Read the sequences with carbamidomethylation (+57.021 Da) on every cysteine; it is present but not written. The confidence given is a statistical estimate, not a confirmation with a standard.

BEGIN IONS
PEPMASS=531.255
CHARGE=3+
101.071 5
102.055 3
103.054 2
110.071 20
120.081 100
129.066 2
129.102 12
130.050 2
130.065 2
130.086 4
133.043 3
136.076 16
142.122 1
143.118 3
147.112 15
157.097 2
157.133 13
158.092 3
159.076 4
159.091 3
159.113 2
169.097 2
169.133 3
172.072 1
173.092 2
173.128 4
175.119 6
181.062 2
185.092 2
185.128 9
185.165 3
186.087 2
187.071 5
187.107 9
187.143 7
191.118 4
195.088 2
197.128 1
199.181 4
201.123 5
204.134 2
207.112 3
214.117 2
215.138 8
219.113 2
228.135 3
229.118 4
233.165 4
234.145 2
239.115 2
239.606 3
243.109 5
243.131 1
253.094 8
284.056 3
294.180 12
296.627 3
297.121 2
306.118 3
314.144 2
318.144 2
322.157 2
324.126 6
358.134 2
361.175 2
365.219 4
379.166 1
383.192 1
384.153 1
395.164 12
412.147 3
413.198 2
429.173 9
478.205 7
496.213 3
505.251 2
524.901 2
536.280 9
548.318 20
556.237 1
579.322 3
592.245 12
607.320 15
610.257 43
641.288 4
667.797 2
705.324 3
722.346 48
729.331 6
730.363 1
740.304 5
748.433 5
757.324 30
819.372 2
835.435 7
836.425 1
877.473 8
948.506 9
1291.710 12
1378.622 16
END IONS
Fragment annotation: 101.071: AG-CO internal, 110.071: imm H, 120.081: imm F, 129.066: AG internal, 129.102: y1-H2O+, 130.086: y1-NH3+, 147.112: y1+, 158.092: NA-CO internal, 159.076: DA-CO internal, 172.072: GN internal, 173.092: AT internal, 186.087: NA internal, 187.071: DA internal, 191.118: AF-CO internal, 201.123: ID-CO internal, 219.113: AF internal, 229.118: ID internal, 239.606: b5-H2O++, 243.109: AGN internal, 253.094: b2+, 294.180: y2+, 296.627: b6-H2O++, 297.121: b6-NH3++, 306.118: b3-H2O+, 314.144: AGNA internal, 324.126: b3+, 358.134: DAGN internal, 365.219: y3+, 379.166: b7++, 395.164: b4+, 478.205: b5-H2O+, 496.213: b5+, 536.280: y5+, 592.245: b6-H2O+, 607.320: y6+, 610.257: b6+, 641.288: b13-NH3++, 705.324: y7-NH3+, 722.346: y7+, 729.331: a7+, 740.304: b7-NH3+, 757.324: b7+, 835.435: y8+
Possible peptides:
- HDAATNFIDAGNAFK [almost certain]
Theoretical neutral mass: 1590.7427 Da; Matched intensity: 65%; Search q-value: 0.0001; Protein: N-ethylmaleimide sensitive fusion protein attachment protein alpha (napab, Q7T2F5); Protein positions: 79-93; Order taken from the database: H1-D2, G11-N12

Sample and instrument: Organism of origin: Danio rerio. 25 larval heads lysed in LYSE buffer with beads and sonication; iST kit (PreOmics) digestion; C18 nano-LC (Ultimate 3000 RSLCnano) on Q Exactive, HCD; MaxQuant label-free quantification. Conditions of this sample: material: larval heads. The peptides come from proteins digested with trypsin. The instrument used was Q Exactive. Multiply charged fragments may be listed at their singly charged m/z, since the data were charge-deconvoluted.